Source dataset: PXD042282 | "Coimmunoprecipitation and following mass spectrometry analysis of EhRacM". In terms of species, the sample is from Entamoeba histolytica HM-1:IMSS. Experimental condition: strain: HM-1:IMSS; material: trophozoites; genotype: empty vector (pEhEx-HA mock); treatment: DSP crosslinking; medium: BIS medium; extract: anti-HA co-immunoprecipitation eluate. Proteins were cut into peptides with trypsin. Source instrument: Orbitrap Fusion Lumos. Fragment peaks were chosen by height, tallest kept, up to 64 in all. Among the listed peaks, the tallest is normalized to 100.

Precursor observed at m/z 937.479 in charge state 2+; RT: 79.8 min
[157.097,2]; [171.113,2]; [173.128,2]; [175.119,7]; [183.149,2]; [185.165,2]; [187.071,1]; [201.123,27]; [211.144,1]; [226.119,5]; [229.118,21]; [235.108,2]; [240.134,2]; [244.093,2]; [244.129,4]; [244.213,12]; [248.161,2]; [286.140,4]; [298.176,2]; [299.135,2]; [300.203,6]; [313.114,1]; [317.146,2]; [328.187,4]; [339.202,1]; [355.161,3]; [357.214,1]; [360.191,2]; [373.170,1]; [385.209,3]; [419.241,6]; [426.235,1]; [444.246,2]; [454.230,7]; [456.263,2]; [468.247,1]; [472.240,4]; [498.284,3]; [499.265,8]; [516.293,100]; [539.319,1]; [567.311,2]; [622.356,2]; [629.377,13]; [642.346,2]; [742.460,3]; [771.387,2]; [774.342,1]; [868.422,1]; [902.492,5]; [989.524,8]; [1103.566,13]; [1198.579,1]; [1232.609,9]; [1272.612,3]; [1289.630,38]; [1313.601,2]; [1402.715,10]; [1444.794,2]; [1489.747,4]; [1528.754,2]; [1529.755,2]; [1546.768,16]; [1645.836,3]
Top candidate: DIVGSLGENSC(+57.02)ILPPFR
Confidence: 99%
Modifications: carbamidomethylation on C11 | Formula: C82H132N22O26S | Neutral mass: 1872.943 Da | Order not fixed by the main ion series: D1-I2, P15-F16
Labelled peaks:
internal VG	157.097
internal LG	171.113
y1	175.119
internal LP-CO	183.149
internal GE	187.071
a2	201.123
internal LP	211.144
internal VGS-H2O	226.119
b2	229.118
internal EN	244.093
internal VGS	244.129
b3	328.187
a4	357.214
b4	385.209
y3	419.241
a5	444.246
b5-H2O	454.230
b5	472.240
y4-H2O	498.284
y4-NH3	499.265
y4	516.293
b6-H2O	567.311
y5	629.377
b7	642.346
y6	742.460
b8	771.387
y7	902.492
y8	989.524
y9	1103.566
y10	1232.609
y11-NH3	1272.612
y11	1289.630
y12	1402.715
y13	1489.747
y14-H2O	1528.754
y14-NH3	1529.755
y14	1546.768
y15	1645.836